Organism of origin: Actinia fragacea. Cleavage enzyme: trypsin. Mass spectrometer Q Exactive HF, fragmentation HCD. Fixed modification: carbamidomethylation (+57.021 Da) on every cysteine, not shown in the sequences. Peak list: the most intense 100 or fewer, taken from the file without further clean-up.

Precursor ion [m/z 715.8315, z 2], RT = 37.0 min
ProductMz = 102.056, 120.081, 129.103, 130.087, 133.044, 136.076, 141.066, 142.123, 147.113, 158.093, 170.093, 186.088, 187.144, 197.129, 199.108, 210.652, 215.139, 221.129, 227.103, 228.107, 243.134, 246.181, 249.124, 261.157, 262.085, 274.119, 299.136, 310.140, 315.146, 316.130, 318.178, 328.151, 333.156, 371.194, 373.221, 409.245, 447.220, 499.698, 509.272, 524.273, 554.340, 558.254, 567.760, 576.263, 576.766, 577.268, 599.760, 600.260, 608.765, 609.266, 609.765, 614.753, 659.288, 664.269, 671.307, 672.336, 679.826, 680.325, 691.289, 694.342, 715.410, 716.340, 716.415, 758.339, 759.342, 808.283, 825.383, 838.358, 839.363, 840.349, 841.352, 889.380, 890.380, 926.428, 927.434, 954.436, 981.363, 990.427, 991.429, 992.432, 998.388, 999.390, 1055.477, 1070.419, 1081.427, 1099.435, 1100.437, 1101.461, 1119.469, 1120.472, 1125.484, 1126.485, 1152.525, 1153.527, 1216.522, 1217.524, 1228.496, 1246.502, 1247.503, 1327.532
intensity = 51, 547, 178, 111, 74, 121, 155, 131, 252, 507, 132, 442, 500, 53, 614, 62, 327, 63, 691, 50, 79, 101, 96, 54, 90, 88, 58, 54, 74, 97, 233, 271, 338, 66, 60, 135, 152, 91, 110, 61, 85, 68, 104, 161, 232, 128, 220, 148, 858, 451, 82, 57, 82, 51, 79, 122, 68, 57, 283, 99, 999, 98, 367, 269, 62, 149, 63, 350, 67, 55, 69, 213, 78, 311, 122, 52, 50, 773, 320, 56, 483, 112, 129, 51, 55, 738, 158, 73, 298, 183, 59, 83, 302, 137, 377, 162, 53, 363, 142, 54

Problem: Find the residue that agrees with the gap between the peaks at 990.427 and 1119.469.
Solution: They sit 129.042 apart, and that matches glutamate (E) (residue mass 129.043).

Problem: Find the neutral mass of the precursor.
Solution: Take the m/z, subtract 1.00728, multiply what remains by 2, and you get 1429.648 Da.

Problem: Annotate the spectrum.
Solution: 147.113 is y1 +K, 246.181 is y2 +V, 409.245 is y3 +Y, 524.273 is y4 +D, 671.307 is y5 +M[+15.9949], 758.339 is y6 +S, 889.380 is y7 +M, 990.427 is y8 +T, 1119.469 is y9 +E, 1216.522 is y10 +P, 608.765 is y10++, 659.288 is y11++ +T, 215.139 is b2 +IT, 129.103 is y1-H2O, 130.087 is y1-NH3, 694.342 is y6-CH4SO, 825.383 is y7-CH4SO, 926.428 is y8-CH4SO, 1055.477 is y9-CH4SO, 1101.461 is y9-H2O, 1152.525 is y10-CH4SO, 576.766 is y10-CH4SO++, 599.760 is y10-H2O++, 197.129 is b2-H2O, 187.144 is a2, 310.140 is int TPE-H2O, 328.151 is int TPE, 102.056 is imm(E), 136.076 is imm(Y), 577.268 is y10-CH4SO++ M+1, 600.260 is y10-H2O++ M+1, 609.266 is y10++ M+1, 609.765 is y10++ M+2, 759.342 is y6 M+1, 890.380 is y7 M+1, 927.434 is y8-CH4SO M+1, 991.429 is y8 M+1, 992.432 is y8 M+2, 1120.472 is y9 M+1, 1153.527 is y10-CH4SO M+1, 1217.524 is y10 M+1

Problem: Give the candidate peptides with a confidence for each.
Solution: ITPETMSM[+15.9949]DYVK
Chance of being right: 0.98
Not ruled out: none close